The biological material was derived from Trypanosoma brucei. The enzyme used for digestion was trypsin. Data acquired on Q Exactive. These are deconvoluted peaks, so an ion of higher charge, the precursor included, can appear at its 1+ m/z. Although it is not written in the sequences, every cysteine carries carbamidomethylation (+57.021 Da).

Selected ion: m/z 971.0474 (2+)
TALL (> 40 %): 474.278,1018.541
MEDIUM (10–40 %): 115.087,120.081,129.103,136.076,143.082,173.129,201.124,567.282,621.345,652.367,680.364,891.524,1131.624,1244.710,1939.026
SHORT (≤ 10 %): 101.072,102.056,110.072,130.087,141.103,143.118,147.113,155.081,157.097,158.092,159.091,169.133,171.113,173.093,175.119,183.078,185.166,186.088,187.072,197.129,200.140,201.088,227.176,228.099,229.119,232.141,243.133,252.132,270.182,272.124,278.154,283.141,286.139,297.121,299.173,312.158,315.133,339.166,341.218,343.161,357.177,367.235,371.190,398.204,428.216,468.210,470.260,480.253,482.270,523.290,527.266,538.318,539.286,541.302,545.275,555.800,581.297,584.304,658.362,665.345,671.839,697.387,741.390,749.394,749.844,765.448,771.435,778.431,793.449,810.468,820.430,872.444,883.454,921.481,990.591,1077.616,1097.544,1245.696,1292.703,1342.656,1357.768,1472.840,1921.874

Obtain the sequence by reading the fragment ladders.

Precursor record: m/z 971.0474 | charge 2+ | neutral mass 1940.080 Da.

From a start of water plus a proton (19.018), the y ions read from the C-terminal end:
y1 147.113: +128.095 = K
y2 278.154: +131.041 = M
y4 474.278: +196.124 = tentatively P + V, order unknown
y5 621.345: +147.067 = F
y6 749.394: +128.049 = Q
y7 820.430: +71.036 = A
y8 921.481: +101.051 = T
y9 1018.541: +97.060 = P
y10 1131.624: +113.083 = L/I
y11 1244.710: +113.086 = L/I
Delta (MH+ - last y): 696.38 = residues not identified by this step

Start at 1.007 (a proton) and follow the b series from the N-terminus:
b2 171.113: +170.106 = tentatively A + V, or G + L/I, order unknown
b3 270.182: +99.069 = V
b5 470.260: +200.078 = tentatively A + E, order unknown
b6 584.304: +114.044 = N
b7 697.387: +113.083 = L/I
b8 810.468: +113.081 = L/I

These steps get as far as [gap 170.106]V[gap 200.078]NLLLPTAQF[gap 196.124]MK, leaving the gaps open. L = Leu or Ile.

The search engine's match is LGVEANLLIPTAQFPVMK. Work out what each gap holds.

- LG: calculated 170.106, observed 170.106
- EA: calculated 200.080, observed 200.078
- PV: calculated 196.121, observed 196.124
Its calculated mass is 1940.081 Da, and the precursor gives 1940.080.

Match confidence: 98%
Interpreted peaks:
1018.541	y9
474.278	y4
1131.624	y10
120.081	imm(F)
680.364	b7-NH3
621.345	y5
1244.710	y11
567.282	b6-NH3
129.103	y1-H2O
201.124	internal-VE-CO
545.275	internal-PTAQF
810.468	b8
147.113	y1
697.387	b7
102.056	imm(E)
299.173	internal-ANL
197.129	internal-PV
278.154	y2
398.204	internal-PTAQ
793.449	b8-NH3
341.218	internal-NLL
270.182	b3
130.087	y1-NH3
820.430	y7
173.093	internal-TA
186.088	internal-AN
584.304	b6
169.133	internal-PV-CO
229.119	internal-VE
428.216	internal-EANL
227.176	internal-LL
157.097	internal-GV
1357.768	y12
921.481	y8
749.394	y6
201.088	internal-EA
101.072	imm(Q)
357.177	internal-GVEA
155.081	internal-TA-H2O
315.133	internal-EAN
470.260	b5
297.121	internal-EAN-H2O
143.118	a2
286.139	internal-GVE
158.092	internal-AN-CO
183.078	internal-EA-H2O
171.113	b2